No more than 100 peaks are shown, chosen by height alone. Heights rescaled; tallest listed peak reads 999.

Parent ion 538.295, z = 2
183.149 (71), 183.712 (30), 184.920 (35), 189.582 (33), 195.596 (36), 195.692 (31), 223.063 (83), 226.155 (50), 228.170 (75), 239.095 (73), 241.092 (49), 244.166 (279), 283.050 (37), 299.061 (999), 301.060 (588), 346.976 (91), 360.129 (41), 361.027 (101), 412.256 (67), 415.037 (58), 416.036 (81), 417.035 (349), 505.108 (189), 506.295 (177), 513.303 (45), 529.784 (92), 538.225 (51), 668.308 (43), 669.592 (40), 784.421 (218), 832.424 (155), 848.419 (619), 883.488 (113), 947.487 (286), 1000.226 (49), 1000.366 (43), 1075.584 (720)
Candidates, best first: {"KVTSM[+15.9949]TPAPK": "very high, 99%"}
Mods: oxidation on M5
Molecular formula: C46H82N12O15S
Calculated mass: 1074.5743 Da
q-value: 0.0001
Residues the ladder does not order: T3-M5, P7-A8, P9-K10
Marked peaks:
mz,ion
1075.58,prec+
848.42,y8+
947.49,y9+
244.17,y2+
784.42,y8-CH4SO+
506.30,prec-CH4SO++
832.42,b8+
883.49,y9-CH4SO+
529.78,prec-NH3++
228.17,b2+
412.26,y4+
226.16,y2-H2O+
513.30,y5+

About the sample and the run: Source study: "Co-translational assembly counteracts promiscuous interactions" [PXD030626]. Sample origin: Saccharomyces cerevisiae. Conditions of this sample: material: affinity pull-down eluate. Digested with trypsin. Which instrument? Orbitrap Fusion Lumos. Processing: isotope clusters collapsed and converted to charge 1; other peaks left as measured.